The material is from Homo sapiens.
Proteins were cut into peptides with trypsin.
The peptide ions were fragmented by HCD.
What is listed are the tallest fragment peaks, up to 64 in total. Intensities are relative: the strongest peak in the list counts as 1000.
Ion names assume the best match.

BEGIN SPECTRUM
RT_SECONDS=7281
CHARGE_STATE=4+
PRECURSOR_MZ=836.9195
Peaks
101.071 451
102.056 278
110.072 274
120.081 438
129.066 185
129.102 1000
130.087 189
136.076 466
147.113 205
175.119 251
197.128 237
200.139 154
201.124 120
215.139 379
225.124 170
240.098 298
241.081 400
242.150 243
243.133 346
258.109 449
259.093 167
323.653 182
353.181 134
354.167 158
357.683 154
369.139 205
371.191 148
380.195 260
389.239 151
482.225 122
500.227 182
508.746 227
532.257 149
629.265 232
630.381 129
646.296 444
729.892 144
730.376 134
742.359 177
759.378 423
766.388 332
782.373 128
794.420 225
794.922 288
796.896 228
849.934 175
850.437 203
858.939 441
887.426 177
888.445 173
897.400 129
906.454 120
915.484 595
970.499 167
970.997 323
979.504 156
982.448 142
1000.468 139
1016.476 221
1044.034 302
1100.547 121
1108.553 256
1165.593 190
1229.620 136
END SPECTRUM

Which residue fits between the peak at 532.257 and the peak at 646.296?
The distance between the peaks is 114.039, which fits the residue mass of asparagine (N), 114.043.

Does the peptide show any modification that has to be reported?
Yes, namely oxidation on M2.

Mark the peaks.
| m/z | ion |
|---|---|
| 147.11 | y1 +K |
| 389.24 | y3 +LE |
| 630.38 | y5 +LQ |
| 729.89 | y12(2+) |
| 794.42 | y13(2+) +E |
| 858.94 | y14(2+) +E |
| 915.48 | y15(2+) +L |
| 979.50 | y16(2+) +Q |
| 1044.03 | y17(2+) +E |
| 1108.55 | y18(2+) +E |
| 1229.62 | y20(2+) +EL |
| 532.26 | b4 |
| 646.30 | b5 +N |
| 323.65 | b5(2+) |
| 759.38 | b6 +I |
| 380.20 | b6(2+) |
| 1016.48 | b8 +QE |
| 508.75 | b8(2+) |
| 129.10 | y1-H2O |
| 130.09 | y1-NH3 |
| 849.93 | y14-H2O(2+) |
| 850.44 | y14-NH3(2+) |
| 970.50 | y16-H2O(2+) |
| 971.00 | y16-NH3(2+) |
| 629.27 | b5-NH3 |
| 742.36 | b6-NH3 |
| 371.19 | b6-H2O(2+) |
| 500.23 | b8-NH3(2+) |
| 215.14 | internal EL-CO |
| 225.12 | internal EL-H2O |
| 240.10 | internal QE-H2O |
| 241.08 | internal EE-H2O |
| 242.15 | internal IQ |
| 243.13 | internal EL |
| 258.11 | internal QE |
| 259.09 | internal EE |
| 101.07 | Q immonium |
| 102.06 | E immonium |
| 794.92 | y13(2+)+i |

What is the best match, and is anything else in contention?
{"KM(+15.99)QQNIQELEEQLEEEESARQKLQLEK": "99%"}

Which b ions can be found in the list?
b4, b5, b6 and b8.